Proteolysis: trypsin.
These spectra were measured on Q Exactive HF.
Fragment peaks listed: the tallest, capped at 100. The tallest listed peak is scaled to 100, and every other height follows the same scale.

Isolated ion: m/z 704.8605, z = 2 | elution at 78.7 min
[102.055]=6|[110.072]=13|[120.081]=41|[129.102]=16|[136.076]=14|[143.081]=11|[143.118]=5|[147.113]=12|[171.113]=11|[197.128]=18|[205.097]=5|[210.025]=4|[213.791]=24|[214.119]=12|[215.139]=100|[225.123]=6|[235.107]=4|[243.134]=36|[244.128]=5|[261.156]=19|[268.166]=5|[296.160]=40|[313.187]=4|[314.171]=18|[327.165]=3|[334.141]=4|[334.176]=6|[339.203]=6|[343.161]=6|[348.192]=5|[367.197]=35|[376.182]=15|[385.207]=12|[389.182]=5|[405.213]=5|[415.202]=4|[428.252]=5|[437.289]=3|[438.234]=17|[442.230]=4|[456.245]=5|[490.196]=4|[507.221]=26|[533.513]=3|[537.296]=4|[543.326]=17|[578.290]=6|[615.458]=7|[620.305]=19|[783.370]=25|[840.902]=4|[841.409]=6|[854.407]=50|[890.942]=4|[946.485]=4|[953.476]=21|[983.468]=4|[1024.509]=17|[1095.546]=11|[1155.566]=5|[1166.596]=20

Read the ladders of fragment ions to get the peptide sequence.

Precursor neutral mass is 1407.706 Da (m/z 704.8605, charge state 2+).

y series, C-terminal residue first, counted from water plus a proton (19.018):
y1 147.113: +128.095 = K
y2 261.156: +114.043 = N
y3 376.182: +115.026 = D
y4 507.221: +131.039 = M
y5 620.305: +113.084 = L/I
y6 783.370: +163.065 = Y
y7 854.407: +71.037 = A
y8 953.476: +99.069 = V
y9 1024.509: +71.033 = A
y10 1095.546: +71.037 = A
y11 1166.596: +71.050 = A
Delta mass, final y ion to intact peptide (MH+): 242.12 = a gap that may be E + L/I, or N + Q (this step gives no order)

b ions: N-terminus first, starting mass one proton (1.007):
b2 243.134: +242.127 = a gap that may be E + L/I, or K + N (this step gives no order)
b3 314.171: +71.037 = A
b4 385.207: +71.036 = A
b5 456.245: +71.038 = A

Partial sequence: <242.127>AAAVAYLMDNK. Read L as L or I.

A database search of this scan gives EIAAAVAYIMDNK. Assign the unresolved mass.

242.127 Da is EI, whose residues add up to 242.127.
Total: 1407.707 Da calculated, 1407.706 Da from the precursor.

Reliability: firm
Ions assigned: a2 (215.139); y7 (854.407); b3-H2O (296.160); b2 (243.134); b4-H2O (367.197); y4 (507.221); y6 (783.370); y8 (953.476); y11 (1166.596); y5 (620.305); y2 (261.156); b3 (314.171); y9 (1024.509); b5-H2O (438.234); y1-H2O (129.102); y3 (376.182); immonium Y (136.076); internal-AAA (214.119); y1 (147.113); b4 (385.207); internal-AV (171.113); y10 (1095.546); internal-AA (143.081); b2-H2O (225.123); a1 (102.055); internal-VAY (334.176); b5 (456.245); internal-AYI (348.192); a5 (428.252); y2-NH3 (244.128); internal-AV-CO (143.118); internal-AVAY (405.213); internal-AY (235.107); y4-NH3 (490.196); internal-AAAV (313.187)